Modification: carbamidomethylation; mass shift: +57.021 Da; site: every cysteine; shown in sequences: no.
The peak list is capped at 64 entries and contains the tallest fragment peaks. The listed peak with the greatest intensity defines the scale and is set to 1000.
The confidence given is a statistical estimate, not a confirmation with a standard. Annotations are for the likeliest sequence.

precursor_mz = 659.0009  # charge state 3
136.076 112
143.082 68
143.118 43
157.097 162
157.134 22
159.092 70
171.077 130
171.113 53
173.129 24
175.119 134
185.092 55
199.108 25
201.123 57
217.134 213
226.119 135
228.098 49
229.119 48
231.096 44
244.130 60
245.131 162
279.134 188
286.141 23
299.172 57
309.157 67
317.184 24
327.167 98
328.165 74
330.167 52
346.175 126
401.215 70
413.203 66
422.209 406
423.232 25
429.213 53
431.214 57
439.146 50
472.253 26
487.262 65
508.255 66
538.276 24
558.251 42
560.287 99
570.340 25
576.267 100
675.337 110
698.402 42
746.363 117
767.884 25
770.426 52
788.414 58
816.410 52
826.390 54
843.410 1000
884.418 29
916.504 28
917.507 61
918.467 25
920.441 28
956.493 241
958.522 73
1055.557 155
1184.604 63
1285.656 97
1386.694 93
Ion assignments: 843.410 = y7, 422.209 = y7^2, 956.493 = y8, 217.134 = internal PF-28, 157.097 = b2, 245.131 = internal PF, 1055.557 = y9, 226.119 = b3-18, 175.119 = y1, 346.175 = internal TPF, 746.363 = y6, 675.337 = internal PFTTEV, 576.267 = internal PFTTE, 560.287 = y4, 327.167 = b4-18, 1285.656 = y11, 1386.694 = y12, 328.165 = internal TPF-18, 413.203 = y7-18^2, 1184.604 = y10, 244.130 = b3, 431.214 = internal TTEV, 201.123 = internal EV-28, 826.390 = y7-17, 171.113 = internal TP-28, 330.167 = internal TEV, 229.119 = internal EV, 231.096 = internal TE, 920.441 = b9, 199.108 = internal TP, 423.232 = y3, 767.884 = b15-18^2, 286.141 = internal STP
Match: VGSTPFTTEVLPGEHTFR [confident]
Mods: none | Cleavages seen: 12 of 17 | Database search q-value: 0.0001 | Protein: PEGA domain-containing protein (MXAN_4589, Q1D3L6) | Location: 259-276 | Order not shown by the fragments: V1-G2, T4-F6, G13-E14, T16-F17

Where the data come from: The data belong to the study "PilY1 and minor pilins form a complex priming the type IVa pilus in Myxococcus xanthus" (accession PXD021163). Sample origin: Myxococcus xanthus DK 1622. Enzyme: trypsin. Measured on Q Exactive.